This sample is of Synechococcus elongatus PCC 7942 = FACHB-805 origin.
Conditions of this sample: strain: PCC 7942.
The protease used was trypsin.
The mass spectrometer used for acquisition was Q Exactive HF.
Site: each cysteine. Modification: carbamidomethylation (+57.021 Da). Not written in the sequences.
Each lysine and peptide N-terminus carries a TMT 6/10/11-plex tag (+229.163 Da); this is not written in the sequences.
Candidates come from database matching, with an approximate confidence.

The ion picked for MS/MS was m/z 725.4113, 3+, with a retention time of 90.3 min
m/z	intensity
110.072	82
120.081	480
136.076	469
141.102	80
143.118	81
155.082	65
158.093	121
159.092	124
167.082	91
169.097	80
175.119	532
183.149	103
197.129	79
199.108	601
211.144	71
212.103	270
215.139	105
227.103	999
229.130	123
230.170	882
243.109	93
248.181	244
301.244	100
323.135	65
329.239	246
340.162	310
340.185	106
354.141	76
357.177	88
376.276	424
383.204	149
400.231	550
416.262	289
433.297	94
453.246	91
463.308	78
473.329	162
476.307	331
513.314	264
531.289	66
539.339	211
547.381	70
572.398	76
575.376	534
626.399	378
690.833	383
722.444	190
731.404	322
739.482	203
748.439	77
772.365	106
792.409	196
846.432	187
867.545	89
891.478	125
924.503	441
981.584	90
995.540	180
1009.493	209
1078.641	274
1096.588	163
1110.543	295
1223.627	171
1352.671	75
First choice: VFVFSDATPNQLLLPAGR (prob. 99%)
Mods: only the fixed ones; Explained intensity: 47%; Bonds covered: 14 of 17; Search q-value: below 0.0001; From protein: DUF3084 domain-containing protein (Synpcc7942_0128, Q31S09); Position in protein: 315-332; Organism: Synechococcus elongatus; Neutral mass: 2173.212 Da; Residues whose order the peaks leave open: S5-D6, P15-G17
Assignments:
F immonium	120.081
y1-NH3	158.093
y1	175.119
tag ion	230.170
a1	301.244
b1	329.239
internal PNQ	340.162
y4-NH3	383.204
y4	400.231
internal PNQL	453.246
b2	476.307
y5	513.314
a3	547.381
b3	575.376
y6	626.399
b4	722.444
y7	739.482
y8	867.545
b6	924.503
y9	981.584
b7	995.540
y10	1078.641
b8	1096.588